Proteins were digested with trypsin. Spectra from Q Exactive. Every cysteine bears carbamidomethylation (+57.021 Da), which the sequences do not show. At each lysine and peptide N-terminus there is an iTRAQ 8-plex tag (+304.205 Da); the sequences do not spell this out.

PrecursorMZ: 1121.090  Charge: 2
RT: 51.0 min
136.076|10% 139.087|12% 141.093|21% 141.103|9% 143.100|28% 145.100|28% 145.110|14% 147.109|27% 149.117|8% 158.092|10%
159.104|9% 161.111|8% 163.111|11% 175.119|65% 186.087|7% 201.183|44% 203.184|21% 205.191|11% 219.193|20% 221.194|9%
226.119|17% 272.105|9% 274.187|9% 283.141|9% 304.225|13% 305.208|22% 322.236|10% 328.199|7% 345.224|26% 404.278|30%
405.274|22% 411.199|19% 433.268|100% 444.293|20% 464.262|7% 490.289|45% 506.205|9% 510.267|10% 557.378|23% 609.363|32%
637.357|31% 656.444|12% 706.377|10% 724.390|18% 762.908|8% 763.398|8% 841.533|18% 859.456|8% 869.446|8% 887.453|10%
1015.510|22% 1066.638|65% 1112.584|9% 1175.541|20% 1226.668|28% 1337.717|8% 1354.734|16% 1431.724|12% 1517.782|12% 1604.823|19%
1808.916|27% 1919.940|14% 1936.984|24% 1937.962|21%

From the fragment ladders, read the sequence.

A neutral mass of 2240.165 Da follows from the precursor at m/z 1121.090 with charge 2+.

y series (read from the C-terminus; start 19.018, water plus a proton):
y1 175.119: +156.101 = R
y2 274.187: +99.068 = V
y3 345.224: +71.037 = A
y4 444.293: +99.069 = V
y5 557.378: +113.085 = L/I
y6 656.444: +99.066 = V
y8 841.533: +185.089 = perhaps A + N, or G + Q (order unknown)
y10 1066.638: +225.105 = perhaps P + Q (order unknown)
y11 1226.668: +160.030 = C(+57.02)
y12 1354.734: +128.066 = Q
y13 1517.782: +163.048 = Y
y14 1604.823: +87.041 = S
y16 1808.916: +204.093 = perhaps F + G (order unknown)
Going from the last y ion to the whole peptide (MH+): 432.26 = Q with the terminal +304.21

Series: b; read from: N-terminus; start: a proton (1.007):
b1 433.268: +432.261 = Q with the terminal +304.21
b2 490.289: +57.021 = G
b3 637.357: +147.068 = F
b4 724.390: +87.033 = S
b5 887.453: +163.063 = Y
b6 1015.510: +128.057 = Q
b7 1175.541: +160.031 = C(+57.02)

Reading, N- to C-terminus: QGFSYQC<gap 225.105><gap 185.089>VLVAVR (unresolved stretches are given as masses). L is written for L/I.

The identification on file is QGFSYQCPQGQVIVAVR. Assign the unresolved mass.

PQ weighs 225.111, for the gap of 225.105.
GQ weighs 185.080, for the gap of 185.089.
Total: 2240.168 Da calculated, 2240.165 Da from the precursor.

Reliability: 99%
Assigned peaks:
136.076  immonium Y
158.092  y1-NH3
175.119  y1
186.087  int(QG)
226.119  int(PQ)
274.187  y2
283.141  int(PQG)
328.199  y3-NH3
345.224  y3
405.274  a1
411.199  int(PQGQ)
433.268  b1
444.293  y4
490.289  b2
510.267  int(PQGQV)
557.378  y5
609.363  a3
637.357  b3
656.444  y6
706.377  b4-H2O
724.390  b4
841.533  y8
859.456  a5
869.446  b5-H2O
887.453  b5
1015.510  b6
1066.638  y10
1112.584  precursor-NH3^2
1175.541  b7
1226.668  y11
1337.717  y12-NH3
1354.734  y12
1517.782  y13
1604.823  y14
1808.916  y16